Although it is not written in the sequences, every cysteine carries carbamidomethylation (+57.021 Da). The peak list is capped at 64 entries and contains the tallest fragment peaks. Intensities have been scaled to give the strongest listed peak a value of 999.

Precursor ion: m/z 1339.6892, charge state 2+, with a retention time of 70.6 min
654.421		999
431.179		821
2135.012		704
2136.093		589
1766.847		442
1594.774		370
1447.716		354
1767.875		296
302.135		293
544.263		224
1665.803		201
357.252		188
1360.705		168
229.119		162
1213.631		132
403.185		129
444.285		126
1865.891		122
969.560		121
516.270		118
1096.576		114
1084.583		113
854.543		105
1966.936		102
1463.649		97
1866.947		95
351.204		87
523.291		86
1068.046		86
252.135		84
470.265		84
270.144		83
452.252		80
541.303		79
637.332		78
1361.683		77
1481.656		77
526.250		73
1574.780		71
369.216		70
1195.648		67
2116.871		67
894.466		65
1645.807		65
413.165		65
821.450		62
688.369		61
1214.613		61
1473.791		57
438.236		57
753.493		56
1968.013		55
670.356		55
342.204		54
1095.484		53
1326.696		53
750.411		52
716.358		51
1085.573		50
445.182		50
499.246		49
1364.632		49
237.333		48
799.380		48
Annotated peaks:
mz,ion
357.252,y3 +PLK
444.285,y4 +S
654.421,y6 +PL
753.493,y7 +V
854.543,y8 +T
969.560,y9 +D
1084.583,y10 +D
1213.631,y11 +E
1360.705,y12 +F
1447.716,y13 +S
1068.046,y20²⁺
302.135,b3 +SDV
431.179,b4 +E
544.263,b5 +I
1594.774,b15
413.165,b4-H2O
526.250,b5-H2O
894.466,b9-H2O
403.185,a4
516.270,a5
229.119,VE internal
252.135,PAT-H2O internal
270.144,PAT internal
342.204,VEI internal
369.216,PATV internal
470.265,PATVT internal
541.303,PATVTA internal
Proposed sequence: SDVEIPATVTAFSFEDDTVPLSPLK
Reliability: secure, 99%
Formula: C121H188N26O42; Explained intensity: 54%; Bonds covered: 13 of 24; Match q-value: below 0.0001; Neutral mass: 2677.364 Da; Residues the ladder does not order: S1-V3, P6-F12, P20-L21, P23-K25

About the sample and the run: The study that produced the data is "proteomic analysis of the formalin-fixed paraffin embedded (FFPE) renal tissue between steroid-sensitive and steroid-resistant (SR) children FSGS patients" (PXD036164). The biological material was derived from Homo sapiens. Conditions of this sample: material: kidney biopsy, formalin-fixed paraffin-embedded; clinical group: focal segmental glomerulosclerosis (children). Cleavage enzyme: trypsin. These are HCD spectra acquired on Q Exactive HF.